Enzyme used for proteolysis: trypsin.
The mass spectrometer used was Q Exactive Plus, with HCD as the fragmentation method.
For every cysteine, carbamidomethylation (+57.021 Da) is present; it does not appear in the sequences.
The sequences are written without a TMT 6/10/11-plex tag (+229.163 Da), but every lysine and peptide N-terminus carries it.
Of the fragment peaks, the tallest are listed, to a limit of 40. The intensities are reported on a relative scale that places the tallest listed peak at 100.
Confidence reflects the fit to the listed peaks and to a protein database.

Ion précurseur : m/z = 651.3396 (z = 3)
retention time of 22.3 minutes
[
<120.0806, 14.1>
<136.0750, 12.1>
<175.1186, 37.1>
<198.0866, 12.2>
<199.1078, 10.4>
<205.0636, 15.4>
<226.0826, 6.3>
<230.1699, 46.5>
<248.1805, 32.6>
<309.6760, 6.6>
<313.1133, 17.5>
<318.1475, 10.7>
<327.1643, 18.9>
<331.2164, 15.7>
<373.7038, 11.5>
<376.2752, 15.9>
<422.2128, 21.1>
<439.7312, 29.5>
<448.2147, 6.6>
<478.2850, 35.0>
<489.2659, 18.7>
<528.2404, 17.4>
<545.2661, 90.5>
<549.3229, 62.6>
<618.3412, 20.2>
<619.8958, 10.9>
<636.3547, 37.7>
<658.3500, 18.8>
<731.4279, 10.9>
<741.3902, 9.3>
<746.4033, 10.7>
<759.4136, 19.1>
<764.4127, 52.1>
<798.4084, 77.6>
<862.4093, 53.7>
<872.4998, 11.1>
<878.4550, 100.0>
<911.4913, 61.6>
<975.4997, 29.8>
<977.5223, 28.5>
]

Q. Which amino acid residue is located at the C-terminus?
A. That is arginine (R).

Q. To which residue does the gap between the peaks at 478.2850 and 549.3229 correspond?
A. The distance between the peaks is 71.0379, which fits the residue mass of alanine (A), 71.0371.

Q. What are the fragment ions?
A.
imm. F 120.0806
y1 175.1186
int. GM[Oxidation] 205.0636
whole tag 230.1699
int. IGM[Oxidation] 318.1475
b1 331.2164
y4 448.2147
b2 478.2850
y5-NH3 528.2404
y5 545.2661
b3 549.3229
b4-H2O 618.3412
b4 636.3547
y6 658.3500
y7-CH4SO 741.3902
b5-H2O 746.4033
b5 764.4127
y8-CH4SO 798.4084
y8 862.4093
b6 878.4550
y9-CH4SO 911.4913
y9 975.4997
b7 977.5223

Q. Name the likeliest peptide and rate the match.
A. TFASQNVIGM[Oxidation]LPGSER
Confidence in the match: confident

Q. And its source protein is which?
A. Peptidase M28 domain-containing protein (EKJ_04870, A0A3T1CF89), residues 303 to 318 (not unique: other genes encoding it, 1).

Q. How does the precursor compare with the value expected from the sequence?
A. Calculated m/z 651.3418 implies an error of -3.4 ppm.